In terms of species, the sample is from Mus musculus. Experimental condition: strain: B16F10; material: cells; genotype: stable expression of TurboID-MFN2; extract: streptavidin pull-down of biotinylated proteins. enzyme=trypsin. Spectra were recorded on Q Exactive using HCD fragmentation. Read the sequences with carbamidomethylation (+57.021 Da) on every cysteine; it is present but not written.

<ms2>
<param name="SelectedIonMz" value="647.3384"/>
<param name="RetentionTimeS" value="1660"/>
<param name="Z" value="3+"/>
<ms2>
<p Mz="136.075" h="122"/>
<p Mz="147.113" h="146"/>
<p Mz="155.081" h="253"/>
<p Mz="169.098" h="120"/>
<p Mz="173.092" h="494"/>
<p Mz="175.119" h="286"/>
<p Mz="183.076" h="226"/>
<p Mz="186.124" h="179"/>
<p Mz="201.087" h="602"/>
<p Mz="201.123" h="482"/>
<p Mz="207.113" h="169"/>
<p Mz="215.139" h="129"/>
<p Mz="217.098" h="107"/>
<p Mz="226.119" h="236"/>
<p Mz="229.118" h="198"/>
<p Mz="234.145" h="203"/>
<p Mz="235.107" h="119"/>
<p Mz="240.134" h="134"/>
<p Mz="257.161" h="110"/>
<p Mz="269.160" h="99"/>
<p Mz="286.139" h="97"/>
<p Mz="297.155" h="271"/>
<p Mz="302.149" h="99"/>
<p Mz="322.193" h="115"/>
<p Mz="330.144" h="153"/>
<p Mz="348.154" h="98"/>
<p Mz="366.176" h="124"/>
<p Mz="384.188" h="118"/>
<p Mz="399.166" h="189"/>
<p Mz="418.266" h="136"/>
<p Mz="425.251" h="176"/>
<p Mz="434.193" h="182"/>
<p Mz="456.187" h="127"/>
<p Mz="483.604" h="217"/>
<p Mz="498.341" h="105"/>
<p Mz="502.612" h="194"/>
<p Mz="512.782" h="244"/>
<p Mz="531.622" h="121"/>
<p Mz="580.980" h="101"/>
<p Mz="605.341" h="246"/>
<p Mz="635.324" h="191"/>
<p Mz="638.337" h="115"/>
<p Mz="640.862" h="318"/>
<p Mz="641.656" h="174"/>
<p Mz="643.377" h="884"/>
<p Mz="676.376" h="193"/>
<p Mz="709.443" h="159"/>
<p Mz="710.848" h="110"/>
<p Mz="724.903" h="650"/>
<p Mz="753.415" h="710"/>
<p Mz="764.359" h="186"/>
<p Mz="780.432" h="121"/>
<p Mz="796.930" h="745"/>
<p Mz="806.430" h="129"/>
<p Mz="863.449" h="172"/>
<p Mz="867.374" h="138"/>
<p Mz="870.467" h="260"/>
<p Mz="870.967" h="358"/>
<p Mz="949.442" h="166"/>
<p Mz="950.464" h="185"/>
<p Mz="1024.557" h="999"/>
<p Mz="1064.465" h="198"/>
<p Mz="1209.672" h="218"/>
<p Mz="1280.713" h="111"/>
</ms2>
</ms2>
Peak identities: {"y1": 147.11, "y2": 234.15, "y4": 418.27, "y6": 643.38, "y6++": 322.19, "y7": 780.43, "y9": 1024.56, "y9++": 512.78, "y11": 1209.67, "y11++": 605.34, "y12": 1280.71, "y12++": 640.86, "y13++": 676.38, "y14++": 724.90, "y15++": 753.42, "y16++": 796.93, "y16+++": 531.62, "y17++": 870.47, "b2": 201.09, "b3": 348.15, "y4-NH3++": 201.12, "b2-H2O": 183.08, "b3-H2O": 330.14, "a2": 173.09, "int. GP": 155.08, "int. PA": 169.10, "int. GK": 186.12, "int. FS-CO": 207.11, "int. FS-H2O": 217.10, "int. PQ": 226.12, "int. FS": 235.11, "int. PAA": 240.13, "int. AGK": 257.16, "int. PQA": 297.16, "int. PAAGK": 425.25, "y17++ M+1": 870.97}
Best candidate: EAFSGPAAGKPFHPQALSK
Match probability: 99%
Theoretical neutral mass: 1938.9952 Da
Mass error: -0.9 ppm
Neutral mass: 1938.993 Da